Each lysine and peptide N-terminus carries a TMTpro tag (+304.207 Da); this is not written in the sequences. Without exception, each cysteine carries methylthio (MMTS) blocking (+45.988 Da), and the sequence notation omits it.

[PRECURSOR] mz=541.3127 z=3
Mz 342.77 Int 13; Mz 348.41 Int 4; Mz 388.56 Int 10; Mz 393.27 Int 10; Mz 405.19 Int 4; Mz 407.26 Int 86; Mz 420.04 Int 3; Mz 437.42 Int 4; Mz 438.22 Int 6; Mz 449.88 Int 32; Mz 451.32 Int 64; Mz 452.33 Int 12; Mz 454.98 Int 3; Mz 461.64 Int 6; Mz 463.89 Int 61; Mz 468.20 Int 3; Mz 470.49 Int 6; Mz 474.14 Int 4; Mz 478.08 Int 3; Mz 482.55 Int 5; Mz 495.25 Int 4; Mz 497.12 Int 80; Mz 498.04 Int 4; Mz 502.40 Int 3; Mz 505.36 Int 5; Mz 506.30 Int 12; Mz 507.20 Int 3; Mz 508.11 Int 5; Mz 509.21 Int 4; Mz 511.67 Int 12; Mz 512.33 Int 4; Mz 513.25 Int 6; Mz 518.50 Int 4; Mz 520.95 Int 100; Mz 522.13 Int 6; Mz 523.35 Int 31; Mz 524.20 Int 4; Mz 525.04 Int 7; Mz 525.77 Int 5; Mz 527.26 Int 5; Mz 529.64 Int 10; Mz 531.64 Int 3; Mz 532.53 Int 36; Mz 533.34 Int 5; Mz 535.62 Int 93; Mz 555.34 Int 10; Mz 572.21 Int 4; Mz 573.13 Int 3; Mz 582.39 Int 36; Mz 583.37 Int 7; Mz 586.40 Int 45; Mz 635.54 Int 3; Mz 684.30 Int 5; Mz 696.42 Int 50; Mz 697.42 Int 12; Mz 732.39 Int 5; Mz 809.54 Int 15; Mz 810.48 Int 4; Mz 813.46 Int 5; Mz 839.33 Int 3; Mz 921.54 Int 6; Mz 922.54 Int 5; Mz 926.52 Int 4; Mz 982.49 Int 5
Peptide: LHEEINMK - firm
Mods: only the fixed ones
Molecular formula: C59[13C]14H122N14[15N]4O20S
Calculated mass: 1620.9155 Da
Matched intensity: 62%
Bonds covered: 6 of 7
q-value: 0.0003
Organism: Homo sapiens
Neutral mass: 1620.916 Da
Identified fragments: 451.32 = y1 | 582.39 = y2 | 696.42 = y3 | 809.54 = y4 | 555.34 = b2 | 342.77 = b3^2 | 813.46 = b4 | 407.26 = b4^2 | 926.52 = b5 | 463.89 = b5^2 | 520.95 = b6^2 | 586.40 = b7^2 | 511.67 = b6-H2O^2 | 535.62 = parent-H2O^3 | 452.33 = y1 13C | 583.37 = y2 13C | 697.42 = y3 13C | 810.48 = y4 13C

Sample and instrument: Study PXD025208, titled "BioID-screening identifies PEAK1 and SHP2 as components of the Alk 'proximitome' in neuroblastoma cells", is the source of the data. Species of origin: Homo sapiens. The sample: strain: neuroblastoma cell line expressing inducible ALK-BirA*; material: cells; extract: streptavidin pull-down of biotinylated proteins. enzyme=trypsin. Acquired on Orbitrap Fusion Lumos with CID. MS2 resolution: low (0.5 m/z tolerance).